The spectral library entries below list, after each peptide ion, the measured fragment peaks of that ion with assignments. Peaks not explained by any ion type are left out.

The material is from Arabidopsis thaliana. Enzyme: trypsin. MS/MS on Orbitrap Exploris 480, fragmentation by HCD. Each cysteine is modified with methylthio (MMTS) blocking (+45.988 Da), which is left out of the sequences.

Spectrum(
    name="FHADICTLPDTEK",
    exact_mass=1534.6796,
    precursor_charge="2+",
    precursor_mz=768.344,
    mz=[120.081,129.103,130.087,147.113,181.109,209.104,213.088,231.099,257.140,276.156,285.135,296.125,300.156,314.135,324.131,338.162,346.127,356.172,377.204,437.215,443.178,461.189,471.200,479.164,492.231,556.291,571.273,584.284,589.284,685.810,694.815,695.315,702.368,733.283,803.416,816.319,834.328,919.417,929.403,947.412,952.413,1065.497,1180.526,1233.549,1251.562],
    abundance=[4,7,6,10,4,10,6,2,28,5,100,5,2,5,7,3,3,24,16,3,8,2,17,2,3,5,10,7,78,2,16,16,8,3,6,4,5,3,4,8,16,9,15,3,35],
    ion=["imm. F","y1-H2O","y1-NH3","y1","internal HA-CO","internal HA","internal PD","internal TE","a2","y2","b2","internal PDT-H2O","internal ADI","internal PDT","internal HAD","b3-H2O","internal DTE","b3","y3","internal HADI","internal PDTE","internal CTLP","b4","internal DICT","y4","a5","y5-H2O","b5","y5","y12-H2O²⁺","y12²⁺","y12²⁺ 13C","y6","b6","y7","b7-H2O","b7","a8","b8-H2O","b8","y8","y9","y10","y11-H2O","y11"]
)
Confidence: 99%

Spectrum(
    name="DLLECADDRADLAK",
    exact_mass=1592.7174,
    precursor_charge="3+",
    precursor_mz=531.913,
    mz=[129.103,130.087,147.113,200.140,201.124,215.140,218.151,221.042,229.119,243.135,331.235,342.204,392.132,394.719,458.200,487.750,517.299,562.249,617.767,626.770,673.401,683.312,788.430,903.453,974.492,1123.492,1148.479,1234.526,1252.535],
    abundance=[21,13,23,2,100,16,12,1,26,13,8,1,2,5,3,3,1,14,11,24,3,23,4,4,6,15,4,1,4],
    ion=["y1-H2O","y1-NH3","y1","y2-H2O","a2","internal LE-CO","y2","internal CA","b2","internal LE","y3","b3","internal LEC","y7²⁺","internal ADDR","y9²⁺","y5","y10²⁺","y11-H2O²⁺","y11²⁺","y6","y12²⁺","y7","y8","y9","y10","b10","y11-H2O","y11"]
)
Confidence: 99%

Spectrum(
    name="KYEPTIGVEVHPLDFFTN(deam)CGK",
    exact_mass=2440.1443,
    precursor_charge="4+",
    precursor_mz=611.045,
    mz=[120.081,129.103,130.087,136.076,147.114,157.098,183.150,204.135,211.145,237.136,310.163,353.133,358.191,366.178,403.199,421.209,468.157,569.206,591.320,601.298,619.310,627.335,663.288,715.375,716.279,789.420,855.393,855.893,863.457,1188.510],
    abundance=[100,64,7,14,10,9,6,12,6,10,5,29,16,9,7,12,22,17,6,22,33,7,10,48,6,11,8,12,6,24],
    ion=["imm. F","y1-H2O","y1-NH3","imm. Y","y1","internal GV","internal PL-CO","y2","internal PL","internal VH","b5²⁺","y3","b6-NH3²⁺","internal EVH","b3-H2O","b3","y4","y5","a5","b5-H2O","b5","b11²⁺","y11²⁺","b6-NH3","y6","b7","y15²⁺","y15²⁺ 13C","b15²⁺","y10"]
)
Confidence: 99%

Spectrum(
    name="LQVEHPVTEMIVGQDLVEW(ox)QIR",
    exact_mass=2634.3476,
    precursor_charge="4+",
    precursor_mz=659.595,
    mz=[129.103,157.098,169.134,173.129,175.119,185.166,186.088,197.129,201.124,213.160,229.119,242.150,244.093,285.157,288.204,301.115,365.191,400.184,416.263,508.265,517.271,582.791,600.327,607.322,618.338,639.333,729.370,747.380,803.444,838.921,846.449,959.533,1015.527,1033.535,1074.561,1136.578,1164.575,1259.639,1277.658,1376.727],
    abundance=[7,4,5,6,22,9,19,14,14,7,10,18,14,4,8,34,5,23,9,5,24,31,100,10,32,16,18,70,9,4,59,16,6,37,20,5,68,9,44,12],
    ion=["internal VG-CO","internal VG","internal PV-CO","internal VT-CO","y1","internal IV-CO","internal GQ","internal PV","internal VT","internal IV","internal VE","b2","internal QD","internal VGQ","y2","internal GQD","y5-H2O²⁺","internal VGQD","y3","b9-H2O²⁺","b9²⁺","b10²⁺","y4-H2O","b5","y4","b11²⁺","y5-H2O","y5","b7","b15²⁺","y6","y7","b9-H2O","b9","y8","a10","b10","y10","b11","b12"]
)
Confidence: 90%

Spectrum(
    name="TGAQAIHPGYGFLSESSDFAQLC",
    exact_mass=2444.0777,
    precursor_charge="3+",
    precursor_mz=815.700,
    mz=[120.081,131.082,159.077,168.015,183.114,200.104,201.124,217.083,219.114,230.114,272.089,281.099,290.099,341.146,347.173,358.172,391.147,412.185,429.210,542.296,600.795,651.355,657.338,679.355,691.848,692.351,700.855,756.372,765.368,808.891,900.916,901.418,909.920,996.494,1053.514,1200.581,1313.669,1400.706,1529.740],
    abundance=[100,6,22,21,6,24,7,10,7,13,10,38,6,7,7,11,6,6,13,10,8,6,11,26,9,10,6,8,8,7,7,10,26,8,8,22,25,9,7],
    ion=["imm. F","a2","b2","y1","internal LS-H2O","internal AQ","internal LS","internal SE","internal FA","b3","internal SSD-H2O","y2","internal SSD","b4-NH3","internal FAQ","b4","y3-H2O","b5-NH3","b5","b6","b12²⁺","a7","b13²⁺","b7","b14-H2O²⁺","b14-H2O²⁺ 13C","b14²⁺","b15-H2O²⁺","b15²⁺","b16²⁺","b18-H2O²⁺","b18-H2O²⁺ 13C","b18²⁺","b10","b11","b12","b13","b14","b15"]
)
Confidence: 99%